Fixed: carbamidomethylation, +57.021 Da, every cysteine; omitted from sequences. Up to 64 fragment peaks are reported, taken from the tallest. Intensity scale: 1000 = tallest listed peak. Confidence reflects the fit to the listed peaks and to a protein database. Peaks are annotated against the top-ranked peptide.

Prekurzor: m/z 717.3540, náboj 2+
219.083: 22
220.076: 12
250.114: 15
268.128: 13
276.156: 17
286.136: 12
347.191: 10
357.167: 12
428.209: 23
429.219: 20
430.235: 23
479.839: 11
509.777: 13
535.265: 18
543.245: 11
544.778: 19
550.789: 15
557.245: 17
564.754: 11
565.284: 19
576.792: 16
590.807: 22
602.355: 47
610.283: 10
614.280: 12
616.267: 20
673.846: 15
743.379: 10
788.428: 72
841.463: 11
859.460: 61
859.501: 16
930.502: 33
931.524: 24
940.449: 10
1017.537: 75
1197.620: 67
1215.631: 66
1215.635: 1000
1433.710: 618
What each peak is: y2+ +EK = 276.16 | y3+ +A = 347.19 | y5+ +RV = 602.36 | y7+ +AD = 788.43 | y8+ +A = 859.46 | y8++ = 430.24 | y9+ +A = 930.50 | y10+ +S = 1017.54 | y12+ +PT = 1215.63 | y13++ +M = 673.85 | b2+ +SM = 219.08 | y8-H2O+ = 841.46 | y11-H2O++ = 550.79 | y12-H2O+ = 1197.62 | b6-H2O+ = 557.25 | b11-H2O++ = 535.27 | prec+ = 1433.71
Match: SMPTSAAADRVAEK (99%)
Elemental formula: C58H100N18O22S
Theoretical neutral mass: 1432.6980 Da
Error: -3.2 ppm
Matched intensity: 47%
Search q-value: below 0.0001
Protein match: phosphoglucomutase (alpha-D-glucose-1,6-bisphosphate-dependent) (pgm, Q57FV8)
Protein positions: 321-334
Observed mass: 1432.693 Da

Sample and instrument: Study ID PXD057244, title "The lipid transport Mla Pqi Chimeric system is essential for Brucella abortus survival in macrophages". Sample origin: Brucella abortus. The sample: material: cell lysate; extract: Strep-tag affinity pull-down of MpcA (MagStrep XT beads). Proteins were digested with trypsin. MS/MS acquired on timsTOF Pro.